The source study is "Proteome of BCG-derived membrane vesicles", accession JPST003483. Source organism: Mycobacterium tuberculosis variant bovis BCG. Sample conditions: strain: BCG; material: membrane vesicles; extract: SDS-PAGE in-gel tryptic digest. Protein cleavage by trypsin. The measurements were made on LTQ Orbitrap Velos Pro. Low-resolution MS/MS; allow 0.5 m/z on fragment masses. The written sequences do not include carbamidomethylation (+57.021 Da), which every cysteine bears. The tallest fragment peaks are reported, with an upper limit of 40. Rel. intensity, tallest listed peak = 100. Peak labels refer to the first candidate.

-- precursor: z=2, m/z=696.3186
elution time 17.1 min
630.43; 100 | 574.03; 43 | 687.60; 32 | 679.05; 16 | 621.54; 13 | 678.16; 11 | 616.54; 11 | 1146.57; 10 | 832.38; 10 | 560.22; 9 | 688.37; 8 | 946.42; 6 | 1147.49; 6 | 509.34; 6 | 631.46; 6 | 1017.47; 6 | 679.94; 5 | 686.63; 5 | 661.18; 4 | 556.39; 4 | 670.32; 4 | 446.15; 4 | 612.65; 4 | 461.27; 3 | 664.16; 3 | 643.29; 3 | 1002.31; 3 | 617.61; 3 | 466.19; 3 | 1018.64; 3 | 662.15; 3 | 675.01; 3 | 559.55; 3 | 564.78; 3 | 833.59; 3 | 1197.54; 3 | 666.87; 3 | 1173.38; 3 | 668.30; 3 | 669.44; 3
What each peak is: 446.15 = y4 | 832.38 = y9 | 1197.54 = y12 +HEV | 461.27 = b4 | 560.22 = b5 +V | 946.42 = b10 | 1017.47 = b11 +A | 1146.57 = b12 +E | 630.43 = b13++ +I | 556.39 = y5-H2O | 670.32 = y7-H2O | 621.54 = b13-H2O++ | 574.03 = b12++ or y5 | 687.60 = prec-H2O++ | 1018.64 = b11 M+1 | 1147.49 = b12 M+1
Plausible peptides:
#1 GHHEVGSGGQAEIN, 0.99
Modifications: none | Molecular formula: C56H86N20O22 | Calculated monoisotopic mass: 1390.6226 Da | Matched intensity: 69% | Observed mass: 1390.623 Da | Order not shown by the fragments: G1-H2, H3-E4, G6-Q10